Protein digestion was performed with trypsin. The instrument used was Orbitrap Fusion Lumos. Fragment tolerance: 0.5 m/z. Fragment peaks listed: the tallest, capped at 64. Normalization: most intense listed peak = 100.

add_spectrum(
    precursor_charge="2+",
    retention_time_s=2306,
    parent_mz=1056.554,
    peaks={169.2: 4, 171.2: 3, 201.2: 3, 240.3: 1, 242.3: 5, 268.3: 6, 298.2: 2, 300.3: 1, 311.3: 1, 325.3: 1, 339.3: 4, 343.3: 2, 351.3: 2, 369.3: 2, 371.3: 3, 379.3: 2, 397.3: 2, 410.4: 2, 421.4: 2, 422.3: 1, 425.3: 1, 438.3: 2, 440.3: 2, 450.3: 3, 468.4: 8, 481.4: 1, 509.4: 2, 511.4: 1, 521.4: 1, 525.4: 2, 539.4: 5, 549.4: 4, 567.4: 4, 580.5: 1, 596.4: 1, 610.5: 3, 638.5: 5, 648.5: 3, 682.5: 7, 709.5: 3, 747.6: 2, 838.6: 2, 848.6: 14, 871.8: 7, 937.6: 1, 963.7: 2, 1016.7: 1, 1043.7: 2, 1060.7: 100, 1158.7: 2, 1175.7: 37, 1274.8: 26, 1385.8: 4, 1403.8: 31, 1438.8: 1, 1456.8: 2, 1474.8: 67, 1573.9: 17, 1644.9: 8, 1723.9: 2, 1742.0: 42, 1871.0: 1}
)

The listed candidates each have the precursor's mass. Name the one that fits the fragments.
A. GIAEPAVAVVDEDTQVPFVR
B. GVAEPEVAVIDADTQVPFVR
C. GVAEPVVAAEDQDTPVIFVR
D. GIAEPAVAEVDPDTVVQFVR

The answer is D, GIAEPAVAEVDPDTVVQFVR.

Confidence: 0.99
Peak labels: y9 1060.7, y13 1474.8, y16 1742.0, y10 1175.7, y12 1403.8, y11 1274.8, y14 1573.9, y7 848.6, b5 468.4, y15 1644.9, y16++ 871.8, b7 638.5, b3 242.3, b6 539.4, y4 549.4, y12-H2O 1385.8, y5 648.5, b4 371.3, b2 171.2, b8 709.5, b5-H2O 450.3, a7 610.5, y9-NH3 1043.7, a4 343.3, a5 440.3, y13-H2O 1456.8, b9 838.6, y8 963.7, y10-NH3 1158.7, y3 421.4, y6 747.6, b6-H2O 521.4, b10 937.6